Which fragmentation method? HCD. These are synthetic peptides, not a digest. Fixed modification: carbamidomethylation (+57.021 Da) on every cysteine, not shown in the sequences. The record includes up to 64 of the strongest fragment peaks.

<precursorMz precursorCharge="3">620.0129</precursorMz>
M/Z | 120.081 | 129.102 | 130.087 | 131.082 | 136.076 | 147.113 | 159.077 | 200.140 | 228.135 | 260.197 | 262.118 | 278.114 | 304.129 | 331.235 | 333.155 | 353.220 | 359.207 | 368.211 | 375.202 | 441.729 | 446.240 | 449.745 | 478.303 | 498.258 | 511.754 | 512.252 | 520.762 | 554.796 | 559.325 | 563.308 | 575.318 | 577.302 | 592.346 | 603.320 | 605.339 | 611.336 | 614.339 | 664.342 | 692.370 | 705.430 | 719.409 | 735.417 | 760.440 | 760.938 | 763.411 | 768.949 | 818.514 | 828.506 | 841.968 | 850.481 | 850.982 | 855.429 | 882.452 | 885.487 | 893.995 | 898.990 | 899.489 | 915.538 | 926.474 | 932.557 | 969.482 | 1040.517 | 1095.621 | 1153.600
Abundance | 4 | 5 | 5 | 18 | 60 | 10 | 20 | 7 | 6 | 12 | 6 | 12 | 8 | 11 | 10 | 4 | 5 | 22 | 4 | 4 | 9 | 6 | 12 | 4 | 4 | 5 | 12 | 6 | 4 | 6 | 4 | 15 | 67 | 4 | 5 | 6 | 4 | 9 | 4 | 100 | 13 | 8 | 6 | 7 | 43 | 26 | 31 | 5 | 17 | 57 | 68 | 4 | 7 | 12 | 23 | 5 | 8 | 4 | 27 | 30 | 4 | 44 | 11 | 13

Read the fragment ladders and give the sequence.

With a charge of 3+, the precursor at m/z 620.0129 amounts to 1857.017 Da as a neutral molecule.

The y-ion series, read from the C-terminus, with a start of 19.018 (water plus a proton):
y1 147.113: +128.095 = K
y2 260.197: +113.084 = L/I
y3 331.235: +71.038 = A
y4 478.303: +147.068 = F
y5 592.346: +114.043 = N
y6 705.430: +113.084 = L/I
y7 818.514: +113.084 = L/I
y8 932.557: +114.043 = N
y9 1095.621: +163.064 = Y
Step from the last y ion to MH+: 762.40 = a gap that this step does not resolve

b series read N-terminus first; origin at a proton (1.007):
b2 159.077: +158.070 = a gap that may be A + S, or G + T (this step gives no order)
b ion 664.342: +505.265 = a gap that this step does not resolve
b ion 763.411: +99.069 = V
b ion 926.474: +163.063 = Y
b ion 1040.517: +114.043 = N
b ion 1153.600: +113.083 = L/I

What the steps support is [gap 158.070][gap 505.265]VYNLLNFALK; they leave the rest open. Read L as L or I.

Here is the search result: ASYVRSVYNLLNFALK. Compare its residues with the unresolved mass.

AS accounts for the 158.070 gap (calc. 158.069).
YVRS accounts for the 505.265 gap (calc. 505.265).
Calculated mass 1857.015 Da; observed 1857.017 Da.

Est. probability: 0.99
Fragment ions: 147.113 is y1, 260.197 is y2, 331.235 is y3, 478.303 is y4, 592.346 is y5, 705.430 is y6, 353.220 is y6^2, 818.514 is y7, 932.557 is y8, 1095.621 is y9, 719.409 is y12^2, 768.949 is y13^2, 850.481 is y14^2, 893.995 is y15^2, 159.077 is b2, 664.342 is b6, 763.411 is b7, 926.474 is b8, 1040.517 is b9, 520.762 is b9^2, 1153.600 is b10, 129.102 is y1-18, 130.087 is y1-17, 575.318 is y5-17, 915.538 is y8-17, 760.440 is y13-17^2, 841.968 is y14-17^2, 885.487 is y15-17^2, 304.129 is b3-18, 511.754 is b9-18^2, 512.252 is b9-17^2, 131.082 is a2, 735.417 is a7, 614.339 is p-17^3, 200.140 is int NL-28, 228.135 is int NL, 262.118 is int NF, 278.114 is int YN, 333.155 is int NFA, 375.202 is int LNF, 446.240 is int LNFA, 120.081 is immonium F, 136.076 is immonium Y, 760.938 is y13-17^2 iso1, 850.982 is y14^2 iso1